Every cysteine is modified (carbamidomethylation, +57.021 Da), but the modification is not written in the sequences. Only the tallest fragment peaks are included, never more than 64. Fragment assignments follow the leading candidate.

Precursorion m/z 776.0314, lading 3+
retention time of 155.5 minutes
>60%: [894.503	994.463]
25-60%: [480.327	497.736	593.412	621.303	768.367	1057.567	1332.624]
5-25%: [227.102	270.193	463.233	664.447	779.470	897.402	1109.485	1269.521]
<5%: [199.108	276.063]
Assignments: y4 at 463.233, y6 at 621.303, y7 at 768.367, y8 at 897.402, y9 at 994.463, y9(2+) at 497.736, y10 at 1109.485, y11 at 1269.521, b2 at 270.193, b4 at 480.327, b5 at 593.412, b6 at 664.447, b7 at 779.470, b8 at 894.503, b9 at 1057.567, b11 at 1332.624, PE-CO internal at 199.108, PE internal at 227.102, CD internal at 276.063
Best hit: RIPIIADDYCDPEFGTGCVK
Estimated confidence: 0.99
PTMs: only the fixed ones
Precursor mass error: -2.0 ppm
Explained intensity: 100%
Bond coverage: 13 of 19
Protein match: Valine--tRNA ligase (valS, Q88P76)
Protein positions: 255-274
Protein's organism: Pseudomonas putida
Observed mass: 2325.072 Da
Order taken from the database: R1-I2, P3-I4, G15-T16, G17-K20

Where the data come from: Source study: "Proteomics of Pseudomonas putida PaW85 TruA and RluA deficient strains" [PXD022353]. The analysed material came from Pseudomonas putida KT2440. Sample conditions: strain: PaW85 (KT2440 isogenic); material: whole cells; genotype: wild type; medium: M9 glucose + casamino acids; time: mid-log phase. The protease here was trypsin. Analysis was carried out on LTQ Orbitrap XL.